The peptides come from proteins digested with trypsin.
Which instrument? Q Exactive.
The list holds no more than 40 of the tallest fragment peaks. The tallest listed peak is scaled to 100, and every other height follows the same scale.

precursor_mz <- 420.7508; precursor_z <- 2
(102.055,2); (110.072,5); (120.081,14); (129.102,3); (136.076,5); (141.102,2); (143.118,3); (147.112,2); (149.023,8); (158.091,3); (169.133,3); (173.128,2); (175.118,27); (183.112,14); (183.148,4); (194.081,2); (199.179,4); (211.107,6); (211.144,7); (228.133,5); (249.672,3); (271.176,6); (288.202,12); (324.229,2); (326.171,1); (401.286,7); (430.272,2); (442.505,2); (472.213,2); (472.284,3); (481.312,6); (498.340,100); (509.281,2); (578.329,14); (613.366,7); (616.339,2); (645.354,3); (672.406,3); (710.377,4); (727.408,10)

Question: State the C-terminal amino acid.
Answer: Arginine (R)

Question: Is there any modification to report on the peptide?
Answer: No, none.

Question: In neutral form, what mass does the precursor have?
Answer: The value is 839.487 Da, the product of (m/z − 1.00728) and 2.

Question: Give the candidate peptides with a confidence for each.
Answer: LNDPLIR
Probability correct: 99%
Competing matches: n/a

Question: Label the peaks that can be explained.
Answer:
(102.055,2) none; (110.072,5) none; (120.081,14) none; (129.102,3) none; (136.076,5) none; (141.102,2) none; (143.118,3) none; (147.112,2) none; (149.023,8) none; (158.091,3) y1-NH3; (169.133,3) none; (173.128,2) none; (175.118,27) y1; (183.112,14) none; (183.148,4) int PL-CO; (194.081,2) none; (199.179,4) none; (211.107,6) b2-NH3; (211.144,7) int PL; (228.133,5) b2; (249.672,3) y4++; (271.176,6) y2-NH3; (288.202,12) y2; (324.229,2) int PLI; (326.171,1) int DPL; (401.286,7) y3; (430.272,2) none; (442.505,2) none; (472.213,2) none; (472.284,3) none; (481.312,6) y4-NH3; (498.340,100) y4; (509.281,2) none; (578.329,14) none; (613.366,7) y5; (616.339,2) none; (645.354,3) none; (672.406,3) none; (710.377,4) y6-NH3; (727.408,10) y6

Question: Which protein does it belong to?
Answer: Bacterial surface antigen (D15) domain-containing protein (HMPREF9195_01958, A0AA87NLP9, Treponema medium), residues 163 to 169.